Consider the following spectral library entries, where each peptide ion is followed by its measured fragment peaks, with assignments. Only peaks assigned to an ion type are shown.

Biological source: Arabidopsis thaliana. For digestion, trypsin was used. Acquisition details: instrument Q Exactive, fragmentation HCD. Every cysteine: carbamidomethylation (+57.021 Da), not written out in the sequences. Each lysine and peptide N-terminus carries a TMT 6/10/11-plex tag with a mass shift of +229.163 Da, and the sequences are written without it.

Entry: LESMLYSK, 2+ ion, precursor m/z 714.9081
[
- 230.169 ... 100 <tag ion>
- 376.274 ... 29 <y1>
- 690.366 ... 20 <b4>
- 463.305 ... 19 <y2>
- 803.450 ... 19 <b5>
- 626.369 ... 16 <y3>
- 343.253 ... 15 <b1>
- 472.296 ... 14 <b2>
- 559.326 ... 14 <b3>
- 315.258 ... 13 <a1>
- 966.513 ... 11 <b6>
- 1086.568 ... 11 <y7>
- 136.075 ... 11 <immonium Y>
- 957.527 ... 10 <y6>
- 739.449 ... 9 <y4>
- 870.491 ... 6 <y5>
- 444.300 ... 6 <a2>
- 662.373 ... 6 <a4>
- 775.454 ... 4 <a5>
- 938.515 ... 4 <a6>
- 531.331 ... 3 <a3>
]
Conf.: 0.99

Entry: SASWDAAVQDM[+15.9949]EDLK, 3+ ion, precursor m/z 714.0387
[
- 230.173 ... 100 <tag ion>
- 376.282 ... 81 <y1>
- 776.390 ... 67 <b5>
- 919.464 ... 44 <b7 isotope>
- 918.468 ... 43 <b7>
- 847.428 ... 43 <b6>
- 489.367 ... 41 <y2>
- 604.394 ... 27 <y3>
- 733.445 ... 22 <y4>
- 475.276 ... 15 <b3>
- 816.482 ... 14 <y5-CH4SO>
- 932.506 ... 13 <y6-CH4SO isotope>
- 1017.518 ... 13 <b8>
- 931.512 ... 11 <y6-CH4SO>
- 661.370 ... 10 <b4>
- 388.250 ... 8 <b2>
]
Conf.: 0.99

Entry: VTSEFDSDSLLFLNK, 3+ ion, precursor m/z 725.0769
[
- 120.083 ... 100 <immonium F>
- 490.327 ... 89 <y2>
- 646.373 ... 69 <b4>
- 230.174 ... 69 <tag ion>
- 603.414 ... 57 <y3>
- 376.283 ... 50 <y1>
- 750.485 ... 45 <y4>
- 908.473 ... 34 <b6>
- 263.107 ... 23 <FD internal>
- 793.445 ... 22 <b5>
- 1179.563 ... 21 <b9-H2O>
- 233.170 ... 19 <LF-CO internal>
- 272.093 ... 16 <SDS-H2O internal>
- 1110.539 ... 15 <b8>
- 1197.576 ... 15 <b9>
- 329.245 ... 15 <b1>
- 203.070 ... 14 <DS internal>
- 863.575 ... 13 <y5>
- 430.293 ... 12 <b2>
- 517.328 ... 12 <b3>
- 473.297 ... 10 <y2-NH3>
- 185.059 ... 10 <DS-H2O internal>
- 261.163 ... 7 <LF internal>
- 996.515 ... 7 <b7 isotope>
- 175.075 ... 7 <DS-CO internal>
- 995.502 ... 7 <b7>
- 300.088 ... 6 <DSD-H2O internal>
- 474.306 ... 6 <y2-NH3 isotope>
- 290.105 ... 5 <SDS internal>
- 301.250 ... 5 <a1>
- 318.099 ... 5 <DSD internal>
- 765.449 ... 5 <a5>
- 618.380 ... 5 <a4>
- 586.388 ... 5 <y3-NH3>
]
Conf.: 0.99

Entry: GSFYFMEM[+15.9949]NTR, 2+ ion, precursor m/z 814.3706
[
- 782.376 ... 100 <precursor-CH4SO(2+)>
- 230.169 ... 38 <tag ion>
- 831.422 ... 24 <b5>
- 684.351 ... 23 <b4>
- 175.118 ... 16 <y1>
- 962.456 ... 15 <b6>
- 473.244 ... 14 <y4-CH4SO>
- 120.081 ... 13 <immonium F>
- 1091.500 ... 12 <b7>
- 493.298 ... 10 <a3>
- 521.292 ... 10 <b3>
- 656.361 ... 9 <a4>
- 374.226 ... 8 <b2>
- 880.393 ... 8 <y7-CH4SO>
- 1092.521 ... 7 <b7 isotope>
- 136.075 ... 7 <immonium Y>
- 1063.511 ... 6 <a7>
- 1335.568 ... 5 <b9-NH3>
- 287.190 ... 5 <b1>
- 259.139 ... 5 <y2-NH3>
- 803.435 ... 5 <a5>
- 346.229 ... 5 <a2>
- 733.330 ... 5 <y6-CH4SO>
- 1277.554 ... 5 <y10-CH4SO>
- 1043.459 ... 5 <y8-CH4SO>
- 1174.544 ... 5 <b8-CH4SO>
- 259.193 ... 4 <a1>
- 390.207 ... 4 <y3>
]
Conf.: 0.98